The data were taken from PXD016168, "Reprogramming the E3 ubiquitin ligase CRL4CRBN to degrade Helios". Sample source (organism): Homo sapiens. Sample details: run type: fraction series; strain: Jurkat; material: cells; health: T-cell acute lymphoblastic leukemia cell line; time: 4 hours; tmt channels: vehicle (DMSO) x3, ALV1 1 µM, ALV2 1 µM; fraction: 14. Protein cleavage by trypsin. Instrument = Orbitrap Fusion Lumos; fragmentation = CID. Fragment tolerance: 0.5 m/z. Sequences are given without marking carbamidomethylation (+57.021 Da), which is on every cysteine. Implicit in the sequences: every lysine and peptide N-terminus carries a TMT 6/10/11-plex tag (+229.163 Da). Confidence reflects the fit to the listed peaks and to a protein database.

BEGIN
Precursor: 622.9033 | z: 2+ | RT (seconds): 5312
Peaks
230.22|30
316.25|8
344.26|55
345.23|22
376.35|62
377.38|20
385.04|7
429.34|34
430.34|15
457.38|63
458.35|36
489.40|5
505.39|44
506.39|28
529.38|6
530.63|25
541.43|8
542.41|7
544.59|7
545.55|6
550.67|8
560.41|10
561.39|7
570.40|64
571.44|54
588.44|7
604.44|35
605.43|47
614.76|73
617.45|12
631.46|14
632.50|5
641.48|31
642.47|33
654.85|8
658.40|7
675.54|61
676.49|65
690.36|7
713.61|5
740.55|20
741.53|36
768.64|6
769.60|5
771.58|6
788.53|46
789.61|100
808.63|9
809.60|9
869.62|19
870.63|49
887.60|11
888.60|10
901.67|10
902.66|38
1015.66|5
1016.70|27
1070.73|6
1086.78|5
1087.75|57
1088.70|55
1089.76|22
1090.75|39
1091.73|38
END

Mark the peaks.
ion	m/z
y1	376.35
y2	505.39
y3	604.44
y4	675.54
y5	788.53
y6	901.67
b1	344.26
b2	457.38
b3	570.40
b4	641.48
b5	740.55
b6	869.62
y4-NH3	658.40
y5-NH3	771.58
a1	316.25
a2	429.34
y1 M+1	377.38

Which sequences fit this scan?
NILAVEK - confident, 99%

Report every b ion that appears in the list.
b1, b2, b3, b4, b5 and b6.